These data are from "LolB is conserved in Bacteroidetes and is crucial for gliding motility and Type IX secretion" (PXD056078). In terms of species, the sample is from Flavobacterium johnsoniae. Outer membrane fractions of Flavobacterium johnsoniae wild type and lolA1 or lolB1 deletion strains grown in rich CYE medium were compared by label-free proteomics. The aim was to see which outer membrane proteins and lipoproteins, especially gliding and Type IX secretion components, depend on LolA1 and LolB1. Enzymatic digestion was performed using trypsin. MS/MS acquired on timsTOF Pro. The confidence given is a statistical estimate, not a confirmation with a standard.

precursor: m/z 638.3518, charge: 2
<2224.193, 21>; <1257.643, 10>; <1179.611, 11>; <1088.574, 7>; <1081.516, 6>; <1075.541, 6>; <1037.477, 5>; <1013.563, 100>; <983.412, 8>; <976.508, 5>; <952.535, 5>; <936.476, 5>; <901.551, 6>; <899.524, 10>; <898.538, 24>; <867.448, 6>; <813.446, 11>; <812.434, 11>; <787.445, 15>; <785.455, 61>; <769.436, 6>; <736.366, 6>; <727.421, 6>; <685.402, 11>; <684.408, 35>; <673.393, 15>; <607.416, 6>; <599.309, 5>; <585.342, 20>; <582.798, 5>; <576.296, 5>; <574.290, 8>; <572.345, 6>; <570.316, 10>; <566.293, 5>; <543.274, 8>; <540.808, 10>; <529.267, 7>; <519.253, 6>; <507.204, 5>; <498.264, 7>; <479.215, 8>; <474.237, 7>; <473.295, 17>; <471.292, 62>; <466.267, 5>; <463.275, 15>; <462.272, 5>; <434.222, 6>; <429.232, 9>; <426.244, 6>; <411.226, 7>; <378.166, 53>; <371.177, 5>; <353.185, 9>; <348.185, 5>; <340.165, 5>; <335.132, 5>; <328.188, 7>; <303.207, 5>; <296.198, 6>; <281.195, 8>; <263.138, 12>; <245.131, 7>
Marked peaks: 471.29 y4, 585.34 y5, 684.41 y6, 785.46 y7, 898.54 y8, 1013.56 y9, 263.14 b2, 378.17 b3, 245.13 b2-H2O, 574.29 b5-H2O, 328.19 internal-VDL, 340.17 internal-NPQ, 429.23 internal-VDLT
Interpretation: YVDLTVNPQVK (99%)
Modified residues: none
Explained intensity: 50%
Cleavages seen: 6 of 10
Observed mass: 1274.689 Da